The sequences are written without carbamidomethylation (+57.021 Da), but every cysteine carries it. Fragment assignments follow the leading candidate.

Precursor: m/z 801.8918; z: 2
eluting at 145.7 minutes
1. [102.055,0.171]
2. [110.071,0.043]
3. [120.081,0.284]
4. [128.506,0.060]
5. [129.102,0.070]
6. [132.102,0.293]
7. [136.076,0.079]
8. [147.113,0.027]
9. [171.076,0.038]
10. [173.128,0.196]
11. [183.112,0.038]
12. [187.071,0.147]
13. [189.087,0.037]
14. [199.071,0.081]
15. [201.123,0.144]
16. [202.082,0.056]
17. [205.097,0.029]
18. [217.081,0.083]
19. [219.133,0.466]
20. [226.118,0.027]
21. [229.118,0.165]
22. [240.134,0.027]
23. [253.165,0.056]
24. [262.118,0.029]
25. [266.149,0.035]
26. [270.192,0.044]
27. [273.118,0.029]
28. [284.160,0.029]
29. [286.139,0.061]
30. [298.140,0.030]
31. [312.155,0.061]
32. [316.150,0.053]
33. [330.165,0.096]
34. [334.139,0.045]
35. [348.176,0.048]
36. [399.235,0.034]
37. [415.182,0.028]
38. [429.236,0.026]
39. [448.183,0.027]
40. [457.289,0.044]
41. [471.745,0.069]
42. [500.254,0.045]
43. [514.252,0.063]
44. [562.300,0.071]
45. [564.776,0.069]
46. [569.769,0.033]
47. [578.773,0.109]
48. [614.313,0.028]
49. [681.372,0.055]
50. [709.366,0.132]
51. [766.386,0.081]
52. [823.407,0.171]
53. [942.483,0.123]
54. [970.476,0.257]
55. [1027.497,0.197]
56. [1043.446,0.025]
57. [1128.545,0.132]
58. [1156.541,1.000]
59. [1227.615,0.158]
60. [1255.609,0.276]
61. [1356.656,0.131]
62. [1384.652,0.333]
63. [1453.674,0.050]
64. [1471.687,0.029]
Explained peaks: {"y1": 132.102, "y2": 219.133, "y3": 348.176, "b2": 270.192, "b3": 399.235, "b4": 562.300, "b5": 709.366, "b6": 766.386, "b7": 823.407, "b8": 970.476, "b9": 1027.497, "b9^2": 514.252, "b10": 1156.541, "b10^2": 578.773, "b11": 1255.609, "b12": 1384.652, "b13": 1471.687, "y2-H2O": 201.123, "y3-H2O": 330.165, "y4-H2O": 429.236, "b2-NH3": 253.165, "b10-H2O^2": 569.769, "b13-H2O": 1453.674, "a5": 681.372, "a8": 942.483, "a10": 1128.545, "a11": 1227.615, "a12": 1356.656, "int. GE": 187.071, "int. ES-CO": 189.087, "int. ES-H2O": 199.071, "int. FG": 205.097, "int. ES": 217.081, "int. EV": 229.118, "int. FGG": 262.118, "int. GEV": 286.139, "int. VES-H2O": 298.140, "int. VES": 316.150, "int. FGE": 334.139, "int. GEVE": 415.182, "imm E": 102.055, "imm F": 120.081, "imm Y": 136.076}
Candidates:
* IREYFGGFGEVESI (0.99)
PTMs: none | Molecular formula: C74H107N17O23 | Theoretical neutral mass: 1601.7726 Da | Share of listed intensity explained: 85% | Cleavages seen: 12 of 13 | Termini: one end was not made by the enzyme

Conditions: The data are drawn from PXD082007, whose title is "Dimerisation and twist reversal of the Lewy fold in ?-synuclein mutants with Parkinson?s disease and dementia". Sample origin: Homo sapiens. Sample details: material: brain; extract: sarkosyl-insoluble fraction; method: label-free LC-MS/MS, Q Exactive Plus. Protease used: trypsin. The spectra were recorded with HCD fragmentation.